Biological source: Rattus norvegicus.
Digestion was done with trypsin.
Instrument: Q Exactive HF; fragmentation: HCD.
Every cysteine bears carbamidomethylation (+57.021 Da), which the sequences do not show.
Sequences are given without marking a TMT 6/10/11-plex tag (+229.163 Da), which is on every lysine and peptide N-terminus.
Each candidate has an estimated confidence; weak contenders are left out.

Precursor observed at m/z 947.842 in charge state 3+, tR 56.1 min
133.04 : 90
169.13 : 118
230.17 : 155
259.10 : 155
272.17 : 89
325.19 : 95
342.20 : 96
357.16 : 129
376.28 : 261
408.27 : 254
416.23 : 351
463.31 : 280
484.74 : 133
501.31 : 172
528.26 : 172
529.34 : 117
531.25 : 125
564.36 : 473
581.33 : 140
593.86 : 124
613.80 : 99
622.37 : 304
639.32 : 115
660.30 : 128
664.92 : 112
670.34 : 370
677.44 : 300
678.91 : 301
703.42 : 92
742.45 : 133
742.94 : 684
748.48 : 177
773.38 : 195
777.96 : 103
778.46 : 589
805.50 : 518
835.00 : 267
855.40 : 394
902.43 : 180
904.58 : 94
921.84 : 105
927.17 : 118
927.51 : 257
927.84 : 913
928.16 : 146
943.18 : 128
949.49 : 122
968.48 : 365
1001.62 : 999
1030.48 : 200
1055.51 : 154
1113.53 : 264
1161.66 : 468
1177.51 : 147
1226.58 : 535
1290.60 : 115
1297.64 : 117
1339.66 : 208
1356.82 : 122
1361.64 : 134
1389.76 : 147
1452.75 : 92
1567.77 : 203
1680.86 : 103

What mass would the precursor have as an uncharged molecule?
The calculation (m/z − 1.00728) × 3 returns 2840.504 Da.

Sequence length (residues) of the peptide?
A total of 22 residues.

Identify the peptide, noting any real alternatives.
MFMSELSGNIIDICPVGALTSK
Confidence in the match: 0.99

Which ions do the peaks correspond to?
376.28 y1
463.31 y2
564.36 y3
677.44 y4
748.48 y5
805.50 y6
904.58 y7
1001.62 y8
501.31 y8++
1161.66 y9
581.33 y9++
1389.76 y11
639.32 b3
855.40 b5
968.48 b6
1055.51 b7
1226.58 b9
1339.66 b10
1452.75 b11
1567.77 b12
1680.86 b13
259.10 int. SGN
325.19 int. PVGA
342.20 int. IID
357.16 int. CPV
133.04 imm C(cam)
230.17 whole tag

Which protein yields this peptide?
NADH-ubiquinone oxidoreductase 75 kDa subunit, mitochondrial (Ndufs1, Q66HF1), residues 213 to 234.